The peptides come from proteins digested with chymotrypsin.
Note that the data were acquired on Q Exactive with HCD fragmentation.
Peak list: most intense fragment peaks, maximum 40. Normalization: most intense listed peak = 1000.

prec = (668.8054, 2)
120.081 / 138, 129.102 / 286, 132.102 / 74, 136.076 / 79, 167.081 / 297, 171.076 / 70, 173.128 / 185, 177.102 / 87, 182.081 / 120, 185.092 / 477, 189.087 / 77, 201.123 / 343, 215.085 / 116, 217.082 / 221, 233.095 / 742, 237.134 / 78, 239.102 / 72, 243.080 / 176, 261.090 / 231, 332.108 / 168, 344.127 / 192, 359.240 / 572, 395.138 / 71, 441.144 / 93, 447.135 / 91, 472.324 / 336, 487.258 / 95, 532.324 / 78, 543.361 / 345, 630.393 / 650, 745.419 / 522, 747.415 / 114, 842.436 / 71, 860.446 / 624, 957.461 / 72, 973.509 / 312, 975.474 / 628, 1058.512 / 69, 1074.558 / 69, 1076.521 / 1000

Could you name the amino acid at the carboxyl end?
Leucine or isoleucine [L/I].

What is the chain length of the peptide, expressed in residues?
Its length is 12 residues.

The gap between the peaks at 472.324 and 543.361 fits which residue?
Measured gap 71.037 versus residue mass 71.037: a match to alanine (A).

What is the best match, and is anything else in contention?
EMTDDDSAIRAL
Est. probability: 99%

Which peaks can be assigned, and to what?
132.102  y1
359.240  y3
472.324  y4
543.361  y5
630.393  y6
745.419  y7
860.446  y8
975.474  y9
1076.521  y10
261.090  b2
842.436  y8-H2O
957.461  y9-H2O
1058.512  y10-H2O
243.080  b2-H2O
344.127  b3-H2O
233.095  a2
189.087  int. TD-CO
217.082  int. TD
332.108  int. TDD
447.135  int. TDDD

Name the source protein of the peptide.
ATP-dependent RNA helicase DHX30 (DHX30, Q7L2E3), residues 228 to 239.

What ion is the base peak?
The ion at m/z 1076.521 is y10, corresponding to the last 10 residues (TDDDSAIRAL), charge 1+.

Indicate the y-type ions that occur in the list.
y1, y3, y4, y5, y6, y7, y8, y9 and y10.

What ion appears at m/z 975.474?
That's y9 at m/z 975.474, in other words the last 9 residues (DDDSAIRAL), charge 1+.